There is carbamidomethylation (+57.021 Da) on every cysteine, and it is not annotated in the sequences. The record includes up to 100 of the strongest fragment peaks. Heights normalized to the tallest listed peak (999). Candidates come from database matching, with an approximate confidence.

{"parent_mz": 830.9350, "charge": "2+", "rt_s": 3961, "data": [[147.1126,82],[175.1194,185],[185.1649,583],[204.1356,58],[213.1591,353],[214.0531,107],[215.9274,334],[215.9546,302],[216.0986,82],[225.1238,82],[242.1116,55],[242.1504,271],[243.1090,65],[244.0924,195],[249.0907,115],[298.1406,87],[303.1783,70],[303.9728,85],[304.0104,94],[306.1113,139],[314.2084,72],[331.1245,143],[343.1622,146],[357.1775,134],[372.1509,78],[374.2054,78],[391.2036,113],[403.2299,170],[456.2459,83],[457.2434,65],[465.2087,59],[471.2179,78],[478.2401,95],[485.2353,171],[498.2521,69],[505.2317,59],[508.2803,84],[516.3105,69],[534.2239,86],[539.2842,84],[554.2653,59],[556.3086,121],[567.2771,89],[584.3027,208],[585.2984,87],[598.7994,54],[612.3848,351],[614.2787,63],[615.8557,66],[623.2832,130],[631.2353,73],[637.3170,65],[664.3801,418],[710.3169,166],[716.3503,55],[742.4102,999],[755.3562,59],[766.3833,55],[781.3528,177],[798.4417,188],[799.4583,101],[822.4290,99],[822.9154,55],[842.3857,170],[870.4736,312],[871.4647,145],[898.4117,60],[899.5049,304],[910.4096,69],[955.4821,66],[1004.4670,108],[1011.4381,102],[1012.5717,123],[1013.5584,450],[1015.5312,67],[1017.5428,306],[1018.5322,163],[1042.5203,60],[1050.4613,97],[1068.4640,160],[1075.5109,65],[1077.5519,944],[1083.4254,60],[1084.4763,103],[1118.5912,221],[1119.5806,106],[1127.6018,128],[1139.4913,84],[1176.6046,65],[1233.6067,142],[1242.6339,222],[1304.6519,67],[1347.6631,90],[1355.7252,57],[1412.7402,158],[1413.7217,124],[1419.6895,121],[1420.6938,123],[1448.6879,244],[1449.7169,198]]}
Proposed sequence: LVTNDTFQPEIVER
Confidence: secure, 99%
Runners-up: none in contention
Mods: none
Precursor error: +5.2 ppm
Share of listed intensity explained: 27%
Cleavages seen: 10 of 13
Protein: Erbin (ERBIN, E1BKT3)
Residues whose order the peaks leave open: L1-V2, P9-E10, V12-E13
Annotation:
  175.1194 y1
  185.1649 a2
  213.1591 b2
  314.2084 b3
  331.1245 internal TND
  403.2299 y3
  516.3105 y4
  716.3503 y12-17(2+)
  742.4102 y6
  822.4290 precursor-17(2+)
  870.4736 y7
  1017.5428 y8
  1118.5912 y9
  1233.6067 y10
  1347.6631 y11
  1448.6879 y12
Another precursor seems to contribute: TM(ox)GIDDLTGEPLVQR, charge 2, m/z 830.91; its peaks: b2 249.0907, y2 303.1783, b3 306.1113, b5 534.2239, y5 612.3848, y10 1127.6018, y11 1242.6339, y12 1355.7252, y13 1412.7402

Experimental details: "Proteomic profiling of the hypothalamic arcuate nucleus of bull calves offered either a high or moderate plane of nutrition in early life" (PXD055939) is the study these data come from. Organism: Bos taurus. Recorded for this sample: material: hypothalamic arcuate nucleus. Protease: trypsin. The mass spectrometer used was Q Exactive HF, with HCD as the fragmentation method.